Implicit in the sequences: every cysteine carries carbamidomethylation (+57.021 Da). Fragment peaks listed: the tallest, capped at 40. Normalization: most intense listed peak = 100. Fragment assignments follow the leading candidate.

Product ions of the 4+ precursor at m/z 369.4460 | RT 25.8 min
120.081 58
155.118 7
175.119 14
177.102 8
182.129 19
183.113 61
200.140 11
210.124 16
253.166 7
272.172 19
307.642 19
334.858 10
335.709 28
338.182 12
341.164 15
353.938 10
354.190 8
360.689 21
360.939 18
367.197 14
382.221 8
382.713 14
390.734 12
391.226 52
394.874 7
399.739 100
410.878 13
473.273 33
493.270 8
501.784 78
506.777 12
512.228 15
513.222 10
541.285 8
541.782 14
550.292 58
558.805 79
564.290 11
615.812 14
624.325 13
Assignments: y1 = 175.119; y2 = 272.172; y5++ = 335.709; y6++ = 399.739; y7++ = 473.273; y8++ = 501.784; y8+++ = 334.858; y9++ = 558.805; y10++ = 624.325; y6-NH3++ = 391.226; y8-NH3++ = 493.270; y9-NH3++ = 550.292; y10-NH3++ = 615.812; b2-H2O = 210.124; b3-H2O = 341.164; b5-H2O = 512.228; a2 = 200.140; F immonium = 120.081
Best candidate: QVMNGFQNRKPR
Estimated confidence: 99%
Calculated monoisotopic mass: 1473.7623 Da | Error: -5.0 ppm | Intensity explained: 67% | Cleavages seen: 8 of 11 | Protein's organism: Homo sapiens | Precursor neutral mass: 1473.755 Da

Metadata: The sample was taken from Homo sapiens. The proteins were cleaved with trypsin. For these spectra the fragmentation method was HCD.